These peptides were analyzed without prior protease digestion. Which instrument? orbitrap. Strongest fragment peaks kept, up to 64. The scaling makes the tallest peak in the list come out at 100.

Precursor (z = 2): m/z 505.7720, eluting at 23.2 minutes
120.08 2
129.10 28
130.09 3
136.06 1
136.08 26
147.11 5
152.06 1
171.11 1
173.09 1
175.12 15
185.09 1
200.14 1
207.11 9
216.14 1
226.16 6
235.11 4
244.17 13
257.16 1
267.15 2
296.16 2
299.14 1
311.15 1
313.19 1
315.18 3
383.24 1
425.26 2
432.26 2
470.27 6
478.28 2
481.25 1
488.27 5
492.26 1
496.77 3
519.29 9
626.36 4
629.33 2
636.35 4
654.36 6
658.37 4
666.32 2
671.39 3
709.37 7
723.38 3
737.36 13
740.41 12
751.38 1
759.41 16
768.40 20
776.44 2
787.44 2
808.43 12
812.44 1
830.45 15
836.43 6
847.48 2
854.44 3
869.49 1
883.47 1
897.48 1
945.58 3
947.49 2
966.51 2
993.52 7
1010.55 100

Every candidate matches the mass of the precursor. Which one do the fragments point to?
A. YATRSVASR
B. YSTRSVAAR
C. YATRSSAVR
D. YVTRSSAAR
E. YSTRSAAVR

C. Ion matches (b and y): 8 for A, 3 for B, 10 for C, 3 for D and 5 for E.

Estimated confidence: very strong
Peak labels: Imm-Y (136.08), y1 (175.12), a2 (207.11), b2 (235.11), y2-17 (257.16), y4 (432.26), b4 (492.26), precursor-18^2 (496.77), y5 (519.29), y6-17 (658.37), b6 (666.32), a7 (709.37), b7 (737.36), y7-17 (759.41), y7 (776.44), a8 (808.43), y8-17 (830.45), b8 (836.43), y8 (847.48), precursor (1010.55)